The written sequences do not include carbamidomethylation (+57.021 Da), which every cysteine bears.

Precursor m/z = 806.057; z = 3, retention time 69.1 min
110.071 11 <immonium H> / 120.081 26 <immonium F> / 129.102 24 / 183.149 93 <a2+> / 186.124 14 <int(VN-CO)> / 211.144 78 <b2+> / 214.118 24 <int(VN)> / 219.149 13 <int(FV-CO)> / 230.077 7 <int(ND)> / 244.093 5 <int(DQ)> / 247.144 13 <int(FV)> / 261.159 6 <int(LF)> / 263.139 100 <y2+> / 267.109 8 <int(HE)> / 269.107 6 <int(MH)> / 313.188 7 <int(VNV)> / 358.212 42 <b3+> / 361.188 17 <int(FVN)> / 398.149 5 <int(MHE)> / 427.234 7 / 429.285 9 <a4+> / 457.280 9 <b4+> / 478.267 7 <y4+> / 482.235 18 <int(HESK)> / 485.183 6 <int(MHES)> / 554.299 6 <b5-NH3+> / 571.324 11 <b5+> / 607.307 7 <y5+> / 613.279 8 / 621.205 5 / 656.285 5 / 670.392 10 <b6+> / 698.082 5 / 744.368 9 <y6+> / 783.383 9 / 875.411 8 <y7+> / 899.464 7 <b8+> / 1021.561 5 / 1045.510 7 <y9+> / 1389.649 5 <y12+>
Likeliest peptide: PLFVNVNDQTNEGIMHESKPF [near certain]
PTMs: none
Elemental formula: C107H162N28O34S
Calculated monoisotopic mass: 2415.1529 Da
Species: Homo sapiens
Neutral mass: 2415.149 Da

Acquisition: Sample from Homo sapiens. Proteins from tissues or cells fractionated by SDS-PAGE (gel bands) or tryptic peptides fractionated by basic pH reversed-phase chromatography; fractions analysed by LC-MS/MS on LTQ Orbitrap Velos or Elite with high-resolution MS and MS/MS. Recorded for this sample: clinical group: histologically normal; time: adult; material: liver; extract: basic reversed-phase peptide fractionation; method: basic reversed-phase fractionation, LTQ Orbitrap Elite; fraction: 15. Peptides were fragmented with HCD.